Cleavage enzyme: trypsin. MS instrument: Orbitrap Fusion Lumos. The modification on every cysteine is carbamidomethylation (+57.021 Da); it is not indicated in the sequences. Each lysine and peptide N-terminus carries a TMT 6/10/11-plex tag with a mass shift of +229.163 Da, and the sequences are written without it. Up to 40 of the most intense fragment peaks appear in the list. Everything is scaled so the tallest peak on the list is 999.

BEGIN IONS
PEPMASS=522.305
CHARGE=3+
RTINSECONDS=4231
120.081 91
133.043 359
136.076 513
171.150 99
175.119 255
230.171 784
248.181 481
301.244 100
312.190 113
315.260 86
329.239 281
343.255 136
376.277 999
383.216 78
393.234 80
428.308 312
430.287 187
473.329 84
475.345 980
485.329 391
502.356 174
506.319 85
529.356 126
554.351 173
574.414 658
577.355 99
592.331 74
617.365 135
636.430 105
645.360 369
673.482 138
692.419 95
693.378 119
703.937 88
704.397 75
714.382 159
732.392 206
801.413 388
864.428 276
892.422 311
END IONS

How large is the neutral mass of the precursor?
1563.893 Da, found by subtracting 1.00728 from the m/z and multiplying the difference by 3.

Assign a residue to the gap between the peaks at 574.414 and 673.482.
The residue mass of valine (V) is 99.068, which matches the gap of 99.068.

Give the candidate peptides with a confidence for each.
1) VVGCSCVVVK: 0.99

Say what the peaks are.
{"376.277": "y1", "475.345": "y2", "574.414": "y3", "673.482": "y4", "329.239": "b1", "428.308": "b2", "485.329": "b3", "645.360": "b4", "732.392": "b5", "892.422": "b6", "714.382": "b5-H2O", "301.244": "a1", "617.365": "a4", "704.397": "a5", "864.428": "a6", "133.043": "immonium C(cam)", "230.171": "intact tag"}

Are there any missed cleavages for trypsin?
None present.

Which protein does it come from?
Small ribosomal subunit protein eS12 (Rps12, P63323), residues 103 to 112.

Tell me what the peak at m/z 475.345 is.
You are looking at y2 at m/z 475.345, which corresponds to the last 2 residues (VK), charge 1+.